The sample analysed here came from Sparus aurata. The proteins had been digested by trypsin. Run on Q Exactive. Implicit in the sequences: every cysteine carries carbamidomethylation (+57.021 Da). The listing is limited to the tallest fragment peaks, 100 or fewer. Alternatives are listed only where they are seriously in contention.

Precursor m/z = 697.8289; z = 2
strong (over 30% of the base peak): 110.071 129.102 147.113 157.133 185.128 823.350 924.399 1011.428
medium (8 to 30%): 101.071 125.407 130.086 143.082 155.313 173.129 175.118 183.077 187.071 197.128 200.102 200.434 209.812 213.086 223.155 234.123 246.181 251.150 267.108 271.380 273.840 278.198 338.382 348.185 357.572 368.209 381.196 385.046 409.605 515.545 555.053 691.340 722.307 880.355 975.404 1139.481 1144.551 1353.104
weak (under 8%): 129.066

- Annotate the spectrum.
  175.118 (y1 +R), 722.307 (y5), 823.350 (y6 +T), 924.399 (y7 +T), 1011.428 (y8 +S), 1139.481 (y9 +Q), 185.128 (b2 +LA), 975.404 (b9-H2O), 157.133 (a2), 143.082 (int AA), 200.102 (int AQ), 101.071 (Q immonium)

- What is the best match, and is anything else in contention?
  LAAQSTTCCNLR
Certainty: secure
Also possible: none in contention

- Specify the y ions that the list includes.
  y1, y5, y6, y7, y8 and y9.

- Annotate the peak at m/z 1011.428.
  What appears at m/z 1011.428 is y8, namely the last 8 residues (STTCCNLR), charge 1+.

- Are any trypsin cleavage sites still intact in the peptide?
  Zero missed sites.